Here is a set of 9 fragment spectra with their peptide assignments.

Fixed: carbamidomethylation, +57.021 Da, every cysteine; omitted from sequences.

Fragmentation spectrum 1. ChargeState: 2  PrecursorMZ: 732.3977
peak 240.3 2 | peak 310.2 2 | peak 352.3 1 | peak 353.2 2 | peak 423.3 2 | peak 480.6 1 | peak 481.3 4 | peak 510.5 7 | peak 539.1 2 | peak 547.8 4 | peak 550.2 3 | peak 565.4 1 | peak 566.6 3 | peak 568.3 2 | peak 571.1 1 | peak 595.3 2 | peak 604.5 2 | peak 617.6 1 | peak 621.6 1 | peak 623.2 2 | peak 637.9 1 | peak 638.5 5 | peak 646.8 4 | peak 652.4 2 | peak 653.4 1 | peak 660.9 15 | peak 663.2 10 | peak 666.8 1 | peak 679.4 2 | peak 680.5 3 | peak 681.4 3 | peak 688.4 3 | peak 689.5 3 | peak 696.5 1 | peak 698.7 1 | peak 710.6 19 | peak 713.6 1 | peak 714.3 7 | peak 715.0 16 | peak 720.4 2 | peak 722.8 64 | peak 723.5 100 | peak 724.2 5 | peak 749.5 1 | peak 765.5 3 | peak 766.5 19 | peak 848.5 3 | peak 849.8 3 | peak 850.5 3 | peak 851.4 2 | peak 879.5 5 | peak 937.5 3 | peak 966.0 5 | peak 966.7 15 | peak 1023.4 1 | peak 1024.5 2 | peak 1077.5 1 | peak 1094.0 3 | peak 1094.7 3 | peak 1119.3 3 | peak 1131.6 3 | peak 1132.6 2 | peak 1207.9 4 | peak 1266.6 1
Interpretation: QQIQSIQQSIER(+6) - high, 99%
Matched intensity: 45%
Peak annotations: y3 423.3, y4 510.5, y5 638.5, y6 766.5, y7 879.5, y8 966.7, y9 1094.7, y9^2+ 547.8, y10 1207.9, b2-NH3 240.3, b3-NH3 353.2, b4-NH3 481.3, b5-NH3 568.3, b6-H2O 680.5, b8-NH3 937.5, precursor-H2O^2+ 723.5

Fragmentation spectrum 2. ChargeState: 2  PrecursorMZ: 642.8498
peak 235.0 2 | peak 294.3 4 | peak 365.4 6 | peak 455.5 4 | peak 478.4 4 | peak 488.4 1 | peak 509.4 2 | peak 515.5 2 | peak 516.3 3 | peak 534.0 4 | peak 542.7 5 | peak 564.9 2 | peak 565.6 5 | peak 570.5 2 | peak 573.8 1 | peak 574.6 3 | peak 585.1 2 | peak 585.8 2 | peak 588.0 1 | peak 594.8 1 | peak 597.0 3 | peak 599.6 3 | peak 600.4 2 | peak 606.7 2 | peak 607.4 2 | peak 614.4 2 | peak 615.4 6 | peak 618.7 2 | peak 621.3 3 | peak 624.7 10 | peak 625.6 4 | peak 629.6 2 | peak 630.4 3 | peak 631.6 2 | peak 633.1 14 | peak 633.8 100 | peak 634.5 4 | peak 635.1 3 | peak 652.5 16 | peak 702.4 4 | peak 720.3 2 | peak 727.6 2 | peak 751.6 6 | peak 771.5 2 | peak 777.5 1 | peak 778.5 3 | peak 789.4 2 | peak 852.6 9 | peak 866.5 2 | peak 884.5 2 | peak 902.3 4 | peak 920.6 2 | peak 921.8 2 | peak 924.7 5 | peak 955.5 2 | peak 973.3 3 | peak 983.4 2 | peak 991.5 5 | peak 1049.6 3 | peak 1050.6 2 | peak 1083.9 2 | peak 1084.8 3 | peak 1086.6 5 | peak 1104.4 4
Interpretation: AETMTVSSLAIR(+6) - high, 99%
Matched intensity: 62%
Peak annotations: y2 294.3, y3 365.4, y4 478.4, y5 565.6, y6 652.5, y7 751.6, y8 852.6, y10 1084.8, y11^2+ 607.4, b6 633.1, b9 920.6, b10 991.5, b5-H2O 516.3, b6-H2O 615.4, b7-H2O 702.4, b11-H2O 1086.6, precursor-H2O^2+ 633.8

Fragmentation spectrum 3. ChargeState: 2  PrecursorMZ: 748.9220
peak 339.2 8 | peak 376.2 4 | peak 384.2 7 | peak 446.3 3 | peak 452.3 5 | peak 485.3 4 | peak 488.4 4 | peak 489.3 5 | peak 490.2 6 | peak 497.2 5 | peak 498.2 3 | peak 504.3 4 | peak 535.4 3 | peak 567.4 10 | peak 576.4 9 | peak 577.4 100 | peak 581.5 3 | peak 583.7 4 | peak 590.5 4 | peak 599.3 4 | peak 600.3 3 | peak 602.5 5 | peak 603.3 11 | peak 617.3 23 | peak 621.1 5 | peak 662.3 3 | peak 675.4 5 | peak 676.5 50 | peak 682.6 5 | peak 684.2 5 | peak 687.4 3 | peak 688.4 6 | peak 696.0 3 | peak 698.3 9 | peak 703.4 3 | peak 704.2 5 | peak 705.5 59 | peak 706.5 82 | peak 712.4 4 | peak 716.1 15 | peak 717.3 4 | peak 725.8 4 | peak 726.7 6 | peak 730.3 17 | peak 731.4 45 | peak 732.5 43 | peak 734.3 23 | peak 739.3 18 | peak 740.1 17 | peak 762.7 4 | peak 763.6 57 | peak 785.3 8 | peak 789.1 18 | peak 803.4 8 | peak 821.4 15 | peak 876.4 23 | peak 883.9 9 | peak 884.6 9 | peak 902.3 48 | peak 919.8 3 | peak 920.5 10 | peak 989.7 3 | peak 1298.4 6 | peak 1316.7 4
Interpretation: SYSVALLSVPEAVR(+6) - high, 99%
Matched intensity: 41%
Peak annotations: y5 577.4, y6 676.5, y7 763.6, y8 876.4, y13^2+ 705.5, b7 734.3, b8 821.4, b9 920.5, b13 1316.7, b5-H2O 490.2, b6-H2O 603.3, b8-H2O 803.4

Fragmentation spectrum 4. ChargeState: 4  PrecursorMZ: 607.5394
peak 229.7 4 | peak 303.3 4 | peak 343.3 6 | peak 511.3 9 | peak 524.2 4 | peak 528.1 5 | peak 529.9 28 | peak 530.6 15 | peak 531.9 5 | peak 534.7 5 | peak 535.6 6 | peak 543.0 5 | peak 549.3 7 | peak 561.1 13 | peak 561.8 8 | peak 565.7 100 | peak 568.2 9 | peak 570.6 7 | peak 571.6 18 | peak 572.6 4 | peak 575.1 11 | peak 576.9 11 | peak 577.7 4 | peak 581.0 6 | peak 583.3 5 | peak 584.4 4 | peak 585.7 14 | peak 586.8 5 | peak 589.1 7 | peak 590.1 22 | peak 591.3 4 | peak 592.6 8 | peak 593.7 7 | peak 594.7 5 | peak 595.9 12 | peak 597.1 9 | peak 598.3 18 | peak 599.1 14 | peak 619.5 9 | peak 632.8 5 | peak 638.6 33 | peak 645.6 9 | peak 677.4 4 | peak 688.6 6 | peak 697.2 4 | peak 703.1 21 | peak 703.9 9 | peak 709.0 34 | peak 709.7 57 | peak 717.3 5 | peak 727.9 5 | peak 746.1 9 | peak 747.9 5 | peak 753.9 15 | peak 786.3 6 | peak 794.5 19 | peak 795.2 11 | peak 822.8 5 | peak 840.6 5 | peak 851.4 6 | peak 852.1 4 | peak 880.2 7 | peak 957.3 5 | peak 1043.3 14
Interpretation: APK(+6)PDGPGGGPGGSHMGGNYGDDR(+6)R(+6) - high, 99%
Matched intensity: 21%
Peak annotations: y2 343.3, y3^2+ 229.7, y9^2+ 511.3, y10^2+ 576.9, y11^2+ 645.6, y13^2+ 717.3, y14^2+ 746.1, y15^2+ 794.5, y17^2+ 851.4, y17^3+ 568.2, y23^3+ 753.9, b3 303.3, b10 840.6, b23^2+ 1043.3, b15^2+ or y20^3+ 638.6

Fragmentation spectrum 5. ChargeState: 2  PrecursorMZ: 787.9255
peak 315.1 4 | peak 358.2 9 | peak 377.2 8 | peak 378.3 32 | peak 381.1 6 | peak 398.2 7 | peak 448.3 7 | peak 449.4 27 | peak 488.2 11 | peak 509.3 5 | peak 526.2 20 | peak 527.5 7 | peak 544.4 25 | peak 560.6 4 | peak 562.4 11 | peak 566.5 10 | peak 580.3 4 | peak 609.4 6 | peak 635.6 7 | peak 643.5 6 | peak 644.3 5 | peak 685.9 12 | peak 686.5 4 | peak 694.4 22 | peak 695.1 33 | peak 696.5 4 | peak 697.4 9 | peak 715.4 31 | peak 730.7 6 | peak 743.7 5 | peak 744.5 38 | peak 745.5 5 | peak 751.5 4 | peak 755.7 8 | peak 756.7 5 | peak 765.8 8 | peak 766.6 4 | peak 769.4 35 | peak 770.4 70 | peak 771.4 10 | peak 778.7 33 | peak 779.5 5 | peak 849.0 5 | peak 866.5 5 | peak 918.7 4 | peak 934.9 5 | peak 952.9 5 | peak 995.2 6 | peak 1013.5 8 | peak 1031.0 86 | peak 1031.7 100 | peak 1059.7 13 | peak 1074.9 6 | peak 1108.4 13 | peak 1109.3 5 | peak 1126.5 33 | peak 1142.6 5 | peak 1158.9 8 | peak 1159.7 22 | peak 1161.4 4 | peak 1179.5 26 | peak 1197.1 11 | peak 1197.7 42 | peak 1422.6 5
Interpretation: SVTQQPGSEVIAPQK(+6) - high, 99%
Matched intensity: 47%
Peak annotations: y3 378.3, y4 449.4, y5 562.4, y10 1031.7, y11 1159.7, y13^2+ 695.1, y14^2+ 744.5, b5 544.4, b10 1013.5, b11 1126.5, b12 1197.7, b14 1422.6, y6-H2O 643.5, y11-NH3 1142.6, y13-H2O^2+ 685.9, b4-H2O 398.2, b5-H2O 526.2, b5-NH3 527.5, precursor-H2O^2+ 778.7

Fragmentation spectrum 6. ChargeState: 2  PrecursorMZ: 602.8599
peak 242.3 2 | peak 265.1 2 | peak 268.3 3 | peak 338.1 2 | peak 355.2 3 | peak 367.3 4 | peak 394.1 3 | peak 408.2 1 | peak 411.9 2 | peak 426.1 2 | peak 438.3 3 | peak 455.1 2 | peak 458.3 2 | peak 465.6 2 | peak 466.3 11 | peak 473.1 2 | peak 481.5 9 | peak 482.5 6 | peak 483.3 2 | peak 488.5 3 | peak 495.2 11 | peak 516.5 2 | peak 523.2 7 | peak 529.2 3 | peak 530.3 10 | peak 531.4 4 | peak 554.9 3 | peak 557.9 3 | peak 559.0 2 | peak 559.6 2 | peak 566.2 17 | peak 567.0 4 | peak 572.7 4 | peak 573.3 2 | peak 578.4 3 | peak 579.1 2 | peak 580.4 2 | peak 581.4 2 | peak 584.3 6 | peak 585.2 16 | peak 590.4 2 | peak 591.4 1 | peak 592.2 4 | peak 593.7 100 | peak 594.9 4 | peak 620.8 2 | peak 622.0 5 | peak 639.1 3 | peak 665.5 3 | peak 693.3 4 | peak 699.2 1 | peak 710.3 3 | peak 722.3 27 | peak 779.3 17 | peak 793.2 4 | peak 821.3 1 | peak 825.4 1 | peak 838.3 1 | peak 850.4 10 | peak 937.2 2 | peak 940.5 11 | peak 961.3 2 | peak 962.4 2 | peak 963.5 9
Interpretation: QLLAGGVAGAVSR(+6) - high, 99%
Matched intensity: 60%
Peak annotations: y3 367.3, y4 438.3, y5 495.2, y6 566.2, y7 665.5, y8 722.3, y9 779.3, y10 850.4, y11 963.5, b3 355.2, b4 426.1, b8 710.3, b3-NH3 338.1, b5-NH3 466.3, b6-NH3 523.2, b8-NH3 693.3, precursor-H2O^2+ 593.7

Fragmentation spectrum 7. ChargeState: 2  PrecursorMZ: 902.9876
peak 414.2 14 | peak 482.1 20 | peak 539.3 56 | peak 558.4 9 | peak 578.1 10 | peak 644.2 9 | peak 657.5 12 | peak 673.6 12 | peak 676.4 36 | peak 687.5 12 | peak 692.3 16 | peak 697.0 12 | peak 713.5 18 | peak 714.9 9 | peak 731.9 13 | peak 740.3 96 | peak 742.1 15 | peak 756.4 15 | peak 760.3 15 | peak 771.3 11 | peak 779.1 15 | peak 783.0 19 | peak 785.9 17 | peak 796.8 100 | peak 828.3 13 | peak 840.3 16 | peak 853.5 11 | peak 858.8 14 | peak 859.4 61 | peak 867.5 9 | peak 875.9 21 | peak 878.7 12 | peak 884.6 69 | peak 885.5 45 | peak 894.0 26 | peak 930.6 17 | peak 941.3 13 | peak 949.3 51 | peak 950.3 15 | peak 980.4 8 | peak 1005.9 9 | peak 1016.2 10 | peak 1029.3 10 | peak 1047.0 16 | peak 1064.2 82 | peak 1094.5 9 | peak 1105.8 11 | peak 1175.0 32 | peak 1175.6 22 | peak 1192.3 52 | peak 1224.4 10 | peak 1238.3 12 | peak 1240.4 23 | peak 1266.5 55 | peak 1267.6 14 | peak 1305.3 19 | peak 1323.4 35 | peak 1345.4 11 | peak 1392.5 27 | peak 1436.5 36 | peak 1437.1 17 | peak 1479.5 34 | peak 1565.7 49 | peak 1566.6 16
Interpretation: VLISSLQDCLHGIESK(+6) - high, 99%
Matched intensity: 55%
Peak annotations: y5 539.3, y6 676.4, y8 949.3, y9 1064.2, y10 1192.3, y12 1392.5, y12^2+ 697.0, y13 1479.5, y13^2+ 740.3, y14^2+ 796.8, y15^2+ 853.5, b9 1016.2, b11 1266.5, b12 1323.4, b13 1436.5, b14 1565.7, y7-H2O 771.3, y4 or b5-H2O 482.1, y11 or b12-H2O 1305.3, precursor-H2O^2+ 894.0, y8 M+1 950.3, b11 M+1 1267.6, b14 M+1 1566.6

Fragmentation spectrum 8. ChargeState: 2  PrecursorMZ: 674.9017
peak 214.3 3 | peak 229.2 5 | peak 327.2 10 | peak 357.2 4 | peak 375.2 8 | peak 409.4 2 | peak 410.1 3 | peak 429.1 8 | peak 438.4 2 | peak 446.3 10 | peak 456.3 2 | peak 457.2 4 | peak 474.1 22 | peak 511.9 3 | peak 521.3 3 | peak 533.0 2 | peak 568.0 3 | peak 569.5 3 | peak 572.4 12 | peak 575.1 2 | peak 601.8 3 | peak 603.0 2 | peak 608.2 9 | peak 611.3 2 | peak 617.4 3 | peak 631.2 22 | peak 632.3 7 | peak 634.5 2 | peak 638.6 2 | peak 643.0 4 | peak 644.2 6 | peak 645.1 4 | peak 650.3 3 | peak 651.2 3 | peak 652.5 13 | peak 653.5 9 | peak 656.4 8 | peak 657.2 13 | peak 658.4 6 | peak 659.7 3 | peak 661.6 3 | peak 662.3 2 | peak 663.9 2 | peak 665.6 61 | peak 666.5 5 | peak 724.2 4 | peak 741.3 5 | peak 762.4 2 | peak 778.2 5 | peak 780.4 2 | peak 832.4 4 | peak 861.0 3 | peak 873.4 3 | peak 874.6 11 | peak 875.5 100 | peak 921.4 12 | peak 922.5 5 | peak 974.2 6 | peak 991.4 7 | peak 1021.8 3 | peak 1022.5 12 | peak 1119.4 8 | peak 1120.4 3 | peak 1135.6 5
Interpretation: VNLFPGLSPSALK(+6) - high, 98%
Matched intensity: 47%
Peak annotations: y5 521.3, y6 608.2, y9 875.5, y10 1022.5, y11 1135.6, b3 327.2, b4 474.1, b4-H2O 456.3, b4-NH3 457.2, b6-NH3 611.3, a4 446.3, precursor-H2O^2+ 665.6

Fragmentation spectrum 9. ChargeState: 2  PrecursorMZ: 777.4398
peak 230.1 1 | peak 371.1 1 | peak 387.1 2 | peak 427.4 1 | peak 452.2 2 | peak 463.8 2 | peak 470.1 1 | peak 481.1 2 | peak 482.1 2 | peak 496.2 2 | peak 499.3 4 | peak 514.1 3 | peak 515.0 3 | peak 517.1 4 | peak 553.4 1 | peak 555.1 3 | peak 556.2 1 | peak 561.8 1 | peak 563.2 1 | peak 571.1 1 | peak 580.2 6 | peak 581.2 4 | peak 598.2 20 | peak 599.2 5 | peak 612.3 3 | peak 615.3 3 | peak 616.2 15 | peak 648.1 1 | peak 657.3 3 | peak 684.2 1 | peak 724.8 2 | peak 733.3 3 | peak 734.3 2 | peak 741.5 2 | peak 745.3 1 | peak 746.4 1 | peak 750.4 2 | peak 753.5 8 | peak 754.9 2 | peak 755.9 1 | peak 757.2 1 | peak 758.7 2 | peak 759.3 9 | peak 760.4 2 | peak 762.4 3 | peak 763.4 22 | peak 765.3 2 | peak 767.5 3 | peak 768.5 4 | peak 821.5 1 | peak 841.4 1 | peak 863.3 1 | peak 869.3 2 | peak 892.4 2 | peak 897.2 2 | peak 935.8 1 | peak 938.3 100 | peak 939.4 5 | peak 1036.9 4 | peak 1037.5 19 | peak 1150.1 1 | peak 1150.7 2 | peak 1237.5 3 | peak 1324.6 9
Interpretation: TQSSLVPALTEFVR(+6) - high, 99%
Matched intensity: 58%
Peak annotations: y5 657.3, y8 938.3, y9 1037.5, y10 1150.7, y11 1237.5, y12 1324.6, b5 517.1, b6 616.2, b9 897.2, b4-NH3 387.1, b6-H2O 598.2, precursor-H2O^2+ 768.5, y8 M+1 939.4

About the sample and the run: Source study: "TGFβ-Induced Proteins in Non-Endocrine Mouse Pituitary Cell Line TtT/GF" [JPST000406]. Sampled organism(s): Mus musculus. Proteolysis was carried out with trypsin. Data acquired on LTQ Orbitrap. Low-resolution MS/MS; allow 0.5 m/z on fragment masses.